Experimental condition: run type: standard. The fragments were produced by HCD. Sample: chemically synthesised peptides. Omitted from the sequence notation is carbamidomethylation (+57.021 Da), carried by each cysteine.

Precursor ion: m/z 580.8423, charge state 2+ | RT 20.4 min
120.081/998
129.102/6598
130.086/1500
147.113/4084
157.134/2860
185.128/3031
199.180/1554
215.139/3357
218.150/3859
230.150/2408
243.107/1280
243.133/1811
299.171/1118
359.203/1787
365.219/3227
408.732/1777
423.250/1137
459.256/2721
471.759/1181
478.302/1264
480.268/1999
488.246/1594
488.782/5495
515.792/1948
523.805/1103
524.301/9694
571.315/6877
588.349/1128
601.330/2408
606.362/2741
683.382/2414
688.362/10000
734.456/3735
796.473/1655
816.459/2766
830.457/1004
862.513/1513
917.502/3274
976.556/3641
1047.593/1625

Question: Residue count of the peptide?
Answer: Number of residues: 10.

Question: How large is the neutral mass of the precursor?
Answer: 1159.670 Da = 2 × (m/z − 1.00728).

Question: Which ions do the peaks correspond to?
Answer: 120.081 [imm(F)] | 129.102 [y1-18] | 130.086 [y1-17] | 147.113 [y1] | 157.134 [a2] | 185.128 [b2] | 218.150 [y2] | 243.107 [internal NQ] | 299.171 [b3] | 365.219 [y3] | 423.250 [y7-17^2] | 478.302 [y4] | 480.268 [y8-17^2] | 488.782 [y8^2] | 515.792 [y9-17^2] | 524.301 [y9^2] | 606.362 [y5] | 683.382 [b6] | 734.456 [y6] | 796.473 [b7] | 862.513 [y7] | 976.556 [y8] | 1047.593 [y9]

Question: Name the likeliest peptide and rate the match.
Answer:
#1 IANQKQIFAK	0.99
Likely interfering peptide: ELTKSLESPR, 2+, precursor 580.32. Ions: 243.133 [b2] | 359.203 [y3] | 488.246 [y4] | 601.330 [y5] | 688.362 [y6] | 816.459 [y7] | 917.502 [y8]